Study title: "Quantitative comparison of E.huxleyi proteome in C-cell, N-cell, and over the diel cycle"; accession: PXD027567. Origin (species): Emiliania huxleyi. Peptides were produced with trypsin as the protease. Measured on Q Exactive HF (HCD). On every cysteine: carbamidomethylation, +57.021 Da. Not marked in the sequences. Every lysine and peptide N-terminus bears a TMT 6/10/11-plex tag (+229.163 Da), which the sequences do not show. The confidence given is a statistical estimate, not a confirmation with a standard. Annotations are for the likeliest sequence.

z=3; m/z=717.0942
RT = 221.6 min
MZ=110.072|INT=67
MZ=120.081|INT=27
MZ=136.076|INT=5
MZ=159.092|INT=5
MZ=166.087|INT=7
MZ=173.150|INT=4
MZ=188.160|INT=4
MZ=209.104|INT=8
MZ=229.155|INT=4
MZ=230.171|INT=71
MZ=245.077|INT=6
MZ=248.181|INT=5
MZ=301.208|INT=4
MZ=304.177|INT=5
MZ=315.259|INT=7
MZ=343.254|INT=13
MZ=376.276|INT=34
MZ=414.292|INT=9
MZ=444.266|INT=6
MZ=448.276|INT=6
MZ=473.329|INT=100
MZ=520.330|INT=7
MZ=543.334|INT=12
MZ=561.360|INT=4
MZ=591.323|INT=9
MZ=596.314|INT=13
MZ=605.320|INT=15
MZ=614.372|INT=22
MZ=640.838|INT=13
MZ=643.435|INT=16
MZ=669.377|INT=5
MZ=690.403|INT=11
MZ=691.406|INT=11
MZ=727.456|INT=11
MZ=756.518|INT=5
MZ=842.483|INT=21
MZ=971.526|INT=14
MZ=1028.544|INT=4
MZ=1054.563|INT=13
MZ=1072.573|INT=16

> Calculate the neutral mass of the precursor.
Computed: 2148.261 Da. Method: (m/z − 1.00728) × 3.

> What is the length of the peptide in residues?
Its length is 16 residues.

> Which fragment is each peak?
376.276 is y1 +K | 473.329 is y2 +P | 643.435 is y4 +GL | 756.518 is y5 +L | 343.254 is b1 +L | 414.292 is b2 +A | 543.334 is b3 +E | 614.372 is b4 +A | 727.456 is b5 +I | 842.483 is b6 +D | 971.526 is b7 +E | 1072.573 is b8 +T | 605.320 is b9 2+ +H | 640.838 is b10 2+ +A | 1054.563 is b8-H2O | 596.314 is b9-H2O 2+ | 315.259 is a1 | 209.104 is internal HA | 245.077 is internal DE | 110.072 is imm. H | 230.171 is cleaved tag

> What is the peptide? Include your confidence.
1. LAEAIDETHALLGLPK (confident, 99%)